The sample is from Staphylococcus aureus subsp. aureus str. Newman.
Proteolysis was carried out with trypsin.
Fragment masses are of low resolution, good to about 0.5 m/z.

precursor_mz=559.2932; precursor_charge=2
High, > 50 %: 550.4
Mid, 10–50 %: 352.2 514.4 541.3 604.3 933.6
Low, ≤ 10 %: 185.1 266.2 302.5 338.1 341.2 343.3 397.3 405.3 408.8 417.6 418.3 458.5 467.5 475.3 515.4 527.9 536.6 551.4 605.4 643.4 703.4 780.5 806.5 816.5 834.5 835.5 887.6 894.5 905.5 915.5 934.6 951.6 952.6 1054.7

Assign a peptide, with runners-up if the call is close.
R(+10.01)GNHEVMVR(+10.01) (secure)

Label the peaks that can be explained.
185.1 y1
352.2 b6(2+)
397.3 y3-H2O
475.3 b4
514.4 y4
515.4 y4 13C
550.4 parent-H2O(2+)
604.3 b5
605.4 b5 13C
643.4 y5
703.4 b6
780.5 y6
816.5 b7-H2O
834.5 b7
835.5 b7 13C
894.5 y7
905.5 a8
915.5 b8-H2O
933.6 b8
951.6 y8
952.6 y8 13C

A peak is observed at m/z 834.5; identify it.
For m/z 834.5, the assignment is b7: the first 7 residues (RGNHEVM), charge 1+.

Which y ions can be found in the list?
y1, y4, y5, y6, y7 and y8.